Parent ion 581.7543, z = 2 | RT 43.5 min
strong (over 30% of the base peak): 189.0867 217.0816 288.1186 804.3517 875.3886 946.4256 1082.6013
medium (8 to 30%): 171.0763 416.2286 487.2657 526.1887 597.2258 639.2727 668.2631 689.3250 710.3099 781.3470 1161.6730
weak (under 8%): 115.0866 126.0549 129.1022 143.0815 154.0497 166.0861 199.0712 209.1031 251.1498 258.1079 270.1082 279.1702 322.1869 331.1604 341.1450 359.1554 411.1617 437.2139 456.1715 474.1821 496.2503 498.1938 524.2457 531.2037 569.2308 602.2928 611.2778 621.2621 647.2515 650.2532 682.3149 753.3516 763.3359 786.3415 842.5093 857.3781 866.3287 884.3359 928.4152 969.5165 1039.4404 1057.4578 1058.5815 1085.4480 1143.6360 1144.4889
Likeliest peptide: SEAADSDAHLF 99%
Molecular formula: C49H71N13O20; Precursor mass error: +0.2 ppm; Explained intensity: 70%; Backbone bonds with an ion: 9 of 10; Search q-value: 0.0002; Source protein: 182 kDa tankyrase-1-binding protein (TNKS1BP1, Q9C0C2); Location: 1597-1607
Assignments: 166.0861 -> y1 | 279.1702 -> y2 | 416.2286 -> y3 | 487.2657 -> y4 | 602.2928 -> y5 | 689.3250 -> y6 | 804.3517 -> y7 | 875.3886 -> y8 | 946.4256 -> y9 | 217.0816 -> b2 | 288.1186 -> b3 | 359.1554 -> b4 | 474.1821 -> b5 | 884.3359 -> b9 | 786.3415 -> y7-H2O | 857.3781 -> y8-H2O | 928.4152 -> y9-H2O | 1057.4578 -> y10-H2O | 199.0712 -> b2-H2O | 270.1082 -> b3-H2O | 341.1450 -> b4-H2O | 456.1715 -> b5-H2O | 866.3287 -> b9-H2O | 189.0867 -> a2 | 331.1604 -> a4 | 115.0866 -> internal AA-CO | 143.0815 -> internal AA | 209.1031 -> internal AH | 251.1498 -> internal HL | 258.1079 -> internal AAD | 322.1869 -> internal AHL | 411.1617 -> internal SDAH | 437.2139 -> internal DAHL

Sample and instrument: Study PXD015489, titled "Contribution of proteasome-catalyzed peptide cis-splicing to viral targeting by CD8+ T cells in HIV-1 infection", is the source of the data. Organism: Homo sapiens. Experimental condition: strain: C8166; material: T cell line cells; treatment: uninfected; extract: HLA class I-bound peptides (W6/32 immunoprecipitation). Which protease was used? None; the peptides were measured undigested. Acquisition was done on Orbitrap Fusion Lumos.